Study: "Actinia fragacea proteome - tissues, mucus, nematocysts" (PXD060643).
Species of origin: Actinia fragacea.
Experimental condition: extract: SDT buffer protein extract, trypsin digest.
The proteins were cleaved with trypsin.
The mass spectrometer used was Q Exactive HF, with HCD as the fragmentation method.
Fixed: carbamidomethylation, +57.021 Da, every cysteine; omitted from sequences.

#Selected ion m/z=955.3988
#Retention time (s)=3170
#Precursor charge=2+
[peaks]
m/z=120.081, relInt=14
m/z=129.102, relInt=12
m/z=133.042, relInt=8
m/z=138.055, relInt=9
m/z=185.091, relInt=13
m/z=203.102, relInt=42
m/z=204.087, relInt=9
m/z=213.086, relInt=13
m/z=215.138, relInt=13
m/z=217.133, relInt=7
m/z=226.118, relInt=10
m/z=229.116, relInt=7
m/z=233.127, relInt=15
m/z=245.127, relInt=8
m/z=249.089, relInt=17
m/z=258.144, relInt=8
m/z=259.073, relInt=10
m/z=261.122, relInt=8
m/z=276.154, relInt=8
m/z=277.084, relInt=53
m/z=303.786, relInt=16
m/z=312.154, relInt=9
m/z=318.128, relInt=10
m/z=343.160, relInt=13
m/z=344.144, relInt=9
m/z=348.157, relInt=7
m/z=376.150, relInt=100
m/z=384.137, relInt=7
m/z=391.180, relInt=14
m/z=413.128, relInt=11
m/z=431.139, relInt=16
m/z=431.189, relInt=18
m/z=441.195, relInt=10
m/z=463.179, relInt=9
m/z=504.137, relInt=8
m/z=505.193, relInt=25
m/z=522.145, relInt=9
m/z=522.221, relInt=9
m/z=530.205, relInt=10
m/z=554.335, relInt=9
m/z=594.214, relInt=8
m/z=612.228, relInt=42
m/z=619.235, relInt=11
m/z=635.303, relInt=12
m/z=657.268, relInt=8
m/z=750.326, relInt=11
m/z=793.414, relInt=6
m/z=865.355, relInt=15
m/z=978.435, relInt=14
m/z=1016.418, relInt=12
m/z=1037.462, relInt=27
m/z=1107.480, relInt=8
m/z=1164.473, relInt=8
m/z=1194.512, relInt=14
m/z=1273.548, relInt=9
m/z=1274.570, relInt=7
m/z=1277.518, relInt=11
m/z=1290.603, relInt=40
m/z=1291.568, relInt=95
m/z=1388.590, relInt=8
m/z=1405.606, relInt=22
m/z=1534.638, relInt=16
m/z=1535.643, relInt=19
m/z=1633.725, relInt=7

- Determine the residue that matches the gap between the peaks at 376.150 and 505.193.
  The gap comes to 129.043. The residue that fits is glutamate (E), residue mass 129.043.

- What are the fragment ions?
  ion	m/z
b3	376.15
y11	1291.57
b2	277.08
b4	505.19
y12	1405.61
y13 isotope	1535.64
a2	249.09
y13	1534.64
y7	865.36
y3	391.18
y8	978.44
y10	1194.51
int. PS	185.09
int. VEN	343.16
b2-CH4SO	213.09
y5	635.30
y1-H2O	129.10
b5	619.24
y6	750.33
b2-H2O	259.07
b4-CH4SO	441.20
y11-H2O	1273.55
b3-CH4SO	312.15
y4	522.22
int. LDD	344.14
y2-H2O	258.14
int. PSELDD	657.27
y9	1107.48
y2	276.15
b12	1388.59
y14	1633.73
int. EV	229.12
a3	348.16

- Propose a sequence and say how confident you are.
  M(ox)EVENPSELDDLMDEK (confidence 99%)

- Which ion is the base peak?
  The ion b3 gives the peak at m/z 376.150; it corresponds to the first 3 residues (MEV), charge 1+.